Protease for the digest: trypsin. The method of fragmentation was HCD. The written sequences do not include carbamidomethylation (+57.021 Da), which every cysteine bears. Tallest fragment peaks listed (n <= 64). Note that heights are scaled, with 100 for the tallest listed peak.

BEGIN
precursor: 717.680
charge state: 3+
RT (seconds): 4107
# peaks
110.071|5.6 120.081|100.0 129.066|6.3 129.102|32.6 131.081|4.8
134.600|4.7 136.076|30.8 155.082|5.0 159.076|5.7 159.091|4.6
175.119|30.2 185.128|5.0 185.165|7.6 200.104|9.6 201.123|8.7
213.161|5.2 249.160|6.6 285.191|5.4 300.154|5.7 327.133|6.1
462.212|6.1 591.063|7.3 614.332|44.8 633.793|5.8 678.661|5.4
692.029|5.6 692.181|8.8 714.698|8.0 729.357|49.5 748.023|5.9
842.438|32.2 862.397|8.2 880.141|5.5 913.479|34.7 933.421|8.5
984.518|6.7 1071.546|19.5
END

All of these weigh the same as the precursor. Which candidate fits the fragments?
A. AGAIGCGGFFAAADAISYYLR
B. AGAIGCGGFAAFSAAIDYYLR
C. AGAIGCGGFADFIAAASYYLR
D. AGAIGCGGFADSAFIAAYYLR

B fits best. b and y ions that find a matching peak: 5 for A, 11 for B, 5 for C and 5 for D.

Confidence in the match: confident, 99%
Fragment annotation: 120.081: immonium F | 129.066: b2 | 131.081: SA-CO internal | 136.076: immonium Y | 159.076: SA internal | 175.119: y1 | 185.128: AI internal | 200.104: b3 | 300.154: AID internal | 327.133: YY internal | 614.332: y4 | 729.357: y5 | 842.438: y6 | 862.397: b10 | 913.479: y7 | 933.421: b11 | 984.518: y8 | 1071.546: y9